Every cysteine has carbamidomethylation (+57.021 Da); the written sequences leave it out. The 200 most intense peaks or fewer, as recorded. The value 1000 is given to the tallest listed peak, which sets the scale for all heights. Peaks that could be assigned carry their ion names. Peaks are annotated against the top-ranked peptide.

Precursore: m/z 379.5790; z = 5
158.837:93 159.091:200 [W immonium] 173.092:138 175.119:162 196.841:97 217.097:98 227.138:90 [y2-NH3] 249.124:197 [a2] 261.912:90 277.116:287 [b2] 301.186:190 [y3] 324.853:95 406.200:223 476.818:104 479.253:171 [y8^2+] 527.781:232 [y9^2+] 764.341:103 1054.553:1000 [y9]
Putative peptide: FEWDFDPERPHHGPK, 0.90
Modifications: none
Molecular formula: C88H116N24O24
Error: -0.4 ppm
Bonds covered: 4 of 14
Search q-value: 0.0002
Residues the ladder does not order: F1-E2, W3-D6, E8-H12, G13-K15

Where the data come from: The sample is from Caenorhabditis elegans. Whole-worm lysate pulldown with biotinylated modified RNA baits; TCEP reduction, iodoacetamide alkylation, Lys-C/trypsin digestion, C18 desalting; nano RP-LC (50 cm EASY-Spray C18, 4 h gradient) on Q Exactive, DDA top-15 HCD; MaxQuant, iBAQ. Sample details: material: whole worm lysate, RNA bait pulldown; time: gravid adult; medium: NGM plates with E. coli HB101. Protein digestion was performed with trypsin. The experiment used Q Exactive as its mass spectrometer. Fragment peaks have been charge-reduced to 1+ wherever their charge could be determined.